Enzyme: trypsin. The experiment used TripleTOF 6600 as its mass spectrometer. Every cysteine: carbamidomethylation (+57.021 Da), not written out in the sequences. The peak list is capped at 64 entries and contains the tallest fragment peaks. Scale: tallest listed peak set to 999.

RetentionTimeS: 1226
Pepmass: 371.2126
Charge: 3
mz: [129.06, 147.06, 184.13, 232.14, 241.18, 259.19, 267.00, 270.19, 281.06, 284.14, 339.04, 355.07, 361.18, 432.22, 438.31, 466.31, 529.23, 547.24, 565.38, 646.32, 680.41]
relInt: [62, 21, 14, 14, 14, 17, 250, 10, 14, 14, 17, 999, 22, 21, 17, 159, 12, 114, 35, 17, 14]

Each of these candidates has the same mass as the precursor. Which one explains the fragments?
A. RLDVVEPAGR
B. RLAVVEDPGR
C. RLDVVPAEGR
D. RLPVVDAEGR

D; RLPVVDAEGR. Ion types: b and y; matched: 2 for A, 2 for B, 5 for C and 10 for D.

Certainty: 99%
Annotated peaks:
y2 +GR: 232.14
y3 +E: 361.18
y4 +A: 432.22
y5 +D: 547.24
y6 +V: 646.32
b2 +RL: 270.19
b3++ +P: 184.13
b4 +V: 466.31
b5 +V: 565.38
b6 +D: 680.41
y5-H2O: 529.23
a4: 438.31